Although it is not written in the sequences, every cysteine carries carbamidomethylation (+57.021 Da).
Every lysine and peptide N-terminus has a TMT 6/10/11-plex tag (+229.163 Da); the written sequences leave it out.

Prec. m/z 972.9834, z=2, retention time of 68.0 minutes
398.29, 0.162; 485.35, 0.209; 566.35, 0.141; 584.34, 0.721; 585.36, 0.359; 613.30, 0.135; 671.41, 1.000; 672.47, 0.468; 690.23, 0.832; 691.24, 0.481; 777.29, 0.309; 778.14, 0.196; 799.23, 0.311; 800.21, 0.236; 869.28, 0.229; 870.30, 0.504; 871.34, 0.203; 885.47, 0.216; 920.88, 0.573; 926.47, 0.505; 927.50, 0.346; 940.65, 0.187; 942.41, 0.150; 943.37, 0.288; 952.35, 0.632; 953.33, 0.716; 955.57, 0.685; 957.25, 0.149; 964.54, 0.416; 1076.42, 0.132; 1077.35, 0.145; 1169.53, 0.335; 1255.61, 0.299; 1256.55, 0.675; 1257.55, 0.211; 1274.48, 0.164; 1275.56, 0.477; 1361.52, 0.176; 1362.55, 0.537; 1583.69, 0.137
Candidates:
#1 PASVSPTTPTSPTEGEAS: fairly high, 90%
Monoisotopic mass: 1943.9527 Da
Precursor error: -0.2 ppm
Matched intensity: 41%
Backbone bonds with an ion: 7 of 17
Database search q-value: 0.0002
From protein: Cytoplasmic dynein 1 light intermediate chain 1 (Dync1li1, Q8R1Q8)
Residues: 506-523
Taxon: Mus musculus
Measured neutral mass: 1943.952 Da
Order not fixed by the main ion series: P1-A2, P6-T7, T8-T10, P12-S18
Fragment annotation: 398.29 -> b2, 485.35 -> b3, 566.35 -> b4-H2O, 584.34 -> b4, 585.36 -> b4 13C, 671.41 -> b5, 672.47 -> b5 13C, 690.23 -> y7, 691.24 -> y7 13C, 777.29 -> y8, 778.14 -> y8 13C, 869.28 -> b7, 942.41 -> a8, 1076.42 -> y11, 1255.61 -> b11, 1274.48 -> y13, 1361.52 -> y14

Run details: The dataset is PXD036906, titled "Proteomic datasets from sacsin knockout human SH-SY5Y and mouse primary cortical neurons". Sampled organism(s): Mus musculus. Protease used: trypsin. The experiment used CID for fragmentation. MS2 resolution: low (0.5 m/z tolerance).